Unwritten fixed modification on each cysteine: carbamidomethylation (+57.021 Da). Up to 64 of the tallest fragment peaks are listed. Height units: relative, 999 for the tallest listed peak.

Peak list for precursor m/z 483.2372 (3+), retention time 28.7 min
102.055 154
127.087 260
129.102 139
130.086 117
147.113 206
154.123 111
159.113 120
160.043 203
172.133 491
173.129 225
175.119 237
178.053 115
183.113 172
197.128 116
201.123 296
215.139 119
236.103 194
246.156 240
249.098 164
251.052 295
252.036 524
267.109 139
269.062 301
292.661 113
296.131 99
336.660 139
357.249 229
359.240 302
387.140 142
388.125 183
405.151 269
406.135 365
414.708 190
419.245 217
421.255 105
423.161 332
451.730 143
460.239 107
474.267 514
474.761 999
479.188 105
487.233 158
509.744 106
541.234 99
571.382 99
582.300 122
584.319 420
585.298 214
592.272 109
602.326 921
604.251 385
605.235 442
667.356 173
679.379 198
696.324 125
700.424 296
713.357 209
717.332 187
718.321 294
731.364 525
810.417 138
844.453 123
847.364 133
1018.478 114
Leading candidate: DRM[Oxidation]GQLEQDIAR
Match confidence: almost certain, 99%
PTMs: oxidation on M3
Chemical formula: C57H98N20O22S
Calculated mass: 1446.6885 Da
Intensity explained: 30%
Bond coverage: 7 of 11
Organism: Caenorhabditis elegans
Residues the ladder does not order: D1-Q5
Peak identities: 102.055 -> imm E, 175.119 -> y1, 246.156 -> y2, 292.661 -> y5-18^2, 359.240 -> y3, 474.267 -> y4, 584.319 -> y5-18, 585.298 -> y5-17, 602.326 -> y5, 604.251 -> b5, 713.357 -> y6-18, 717.332 -> b6, 731.364 -> y6, 844.453 -> y7

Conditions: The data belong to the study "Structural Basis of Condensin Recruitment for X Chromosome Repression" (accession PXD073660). The sample was taken from Caenorhabditis elegans. Experimental condition: treatment: BS3 cross-linking; dose: 0.5 mM BS3; extract: in-gel trypsin digest of cross-linked bands. Proteolytic enzyme: trypsin. Measured on Orbitrap Ascend.